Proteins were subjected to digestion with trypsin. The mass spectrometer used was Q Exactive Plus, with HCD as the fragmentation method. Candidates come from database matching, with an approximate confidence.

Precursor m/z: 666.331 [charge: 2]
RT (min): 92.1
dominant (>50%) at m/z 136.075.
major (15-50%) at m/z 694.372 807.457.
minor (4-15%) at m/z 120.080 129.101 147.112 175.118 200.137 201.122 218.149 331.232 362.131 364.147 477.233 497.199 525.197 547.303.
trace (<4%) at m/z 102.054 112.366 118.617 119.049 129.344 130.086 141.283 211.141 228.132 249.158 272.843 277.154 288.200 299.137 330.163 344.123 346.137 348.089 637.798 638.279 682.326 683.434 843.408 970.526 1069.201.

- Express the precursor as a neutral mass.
  Result 1330.647 Da; calc: (m/z − 1.00728) × 2.

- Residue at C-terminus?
  Lysine, written K.

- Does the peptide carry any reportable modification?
  Yes - cyclisation to pyroglutamate on the N-terminus.

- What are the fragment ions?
  m/z 147.112: y1 +K
m/z 218.149: y2 +A
m/z 331.232: y3 +I
m/z 547.303: y5 +SE
m/z 694.372: y6 +F
m/z 807.457: y7 +L
m/z 970.526: y8 +Y
m/z 362.131: b3 +[-17.0265]-QSY
m/z 525.197: b4 +Y
m/z 638.279: b5 +L
m/z 129.101: y1-18
m/z 130.086: y1-17
m/z 200.137: y2-18
m/z 201.122: y2-17
m/z 344.123: b3-18
m/z 497.199: a4
m/z 249.158: YL-28 internal
m/z 277.154: YL internal
m/z 330.163: SEI internal
m/z 346.137: FSE-18 internal
m/z 364.147: FSE internal
m/z 477.233: LFSE internal
m/z 102.054: immonium E
m/z 120.080: immonium F
m/z 136.075: immonium Y

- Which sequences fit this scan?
  [-17.0265]-QSYYLFSEIAK
Posterior probability: 0.99
Not ruled out: none found

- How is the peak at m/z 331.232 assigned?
  For m/z 331.232, the assignment is y3: the last 3 residues (IAK), charge 1+.